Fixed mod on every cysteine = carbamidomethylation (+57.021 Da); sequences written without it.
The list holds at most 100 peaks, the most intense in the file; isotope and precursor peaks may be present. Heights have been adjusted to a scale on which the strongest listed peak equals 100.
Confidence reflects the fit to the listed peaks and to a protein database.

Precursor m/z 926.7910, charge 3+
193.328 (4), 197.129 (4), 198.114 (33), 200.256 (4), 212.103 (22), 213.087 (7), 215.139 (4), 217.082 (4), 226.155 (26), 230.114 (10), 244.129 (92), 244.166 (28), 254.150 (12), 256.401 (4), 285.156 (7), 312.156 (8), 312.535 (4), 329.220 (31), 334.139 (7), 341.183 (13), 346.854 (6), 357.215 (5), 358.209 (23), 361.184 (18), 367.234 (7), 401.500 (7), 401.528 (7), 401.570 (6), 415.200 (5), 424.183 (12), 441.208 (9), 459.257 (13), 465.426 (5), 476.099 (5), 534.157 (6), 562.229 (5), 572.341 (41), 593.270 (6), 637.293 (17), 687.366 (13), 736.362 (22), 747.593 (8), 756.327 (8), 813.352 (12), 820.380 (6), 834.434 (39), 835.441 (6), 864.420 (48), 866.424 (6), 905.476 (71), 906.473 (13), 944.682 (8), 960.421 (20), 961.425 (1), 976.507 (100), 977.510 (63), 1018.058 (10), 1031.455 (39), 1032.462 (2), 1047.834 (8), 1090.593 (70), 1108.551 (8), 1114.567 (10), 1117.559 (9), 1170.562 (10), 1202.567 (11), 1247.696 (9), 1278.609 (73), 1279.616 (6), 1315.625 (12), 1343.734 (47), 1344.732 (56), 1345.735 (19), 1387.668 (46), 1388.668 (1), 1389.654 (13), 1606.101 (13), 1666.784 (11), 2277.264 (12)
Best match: SVGLPDVHSGYGFAIGNMAAFDLTNPK
Assignment confidence: 0.90
Mods: none
Formula: C125H188N32O38S
Calculated monoisotopic mass: 2777.3483 Da
Mass error: +1.0 ppm
Matched intensity: 54%
Protein match: RNA-splicing ligase RtcB homolog (A0A3Q0KHV1)
Position in protein: 82-108
Taxon: Schistosoma mansoni
Order not shown by the fragments: S1-G3, P5-A14, G16-M18, P26-K27
What each peak is: int. LT-H2O = 197.129, int. NP = 212.103, int. PD = 213.087, int. LT = 215.139, y2-H2O = 226.155, b3 = 244.129, y2 = 244.166, int. IGN = 285.156, int. PDV = 312.156, a4 = 329.220, int. AFD = 334.139, y3-NH3 = 341.183, b4 = 357.215, y3 = 358.209, int. VGLP = 367.234, y4 = 459.257, y5 = 572.341, int. PDVHSG = 593.270, y6 = 687.366, y7 = 834.434, y7 M+1 = 835.441, y8 = 905.476, y8 M+1 = 906.473, y9 = 976.507, y9 M+1 = 977.510, b24-NH3++ = 1202.567, y12 = 1278.609, y12 M+1 = 1279.616, b14 = 1387.668, b14 M+1 = 1388.668

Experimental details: The sample originates from Schistosoma mansoni. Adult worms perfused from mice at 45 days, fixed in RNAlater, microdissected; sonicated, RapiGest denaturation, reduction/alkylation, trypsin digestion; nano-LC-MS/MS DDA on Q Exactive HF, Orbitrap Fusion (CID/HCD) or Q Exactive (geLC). The protease here was trypsin.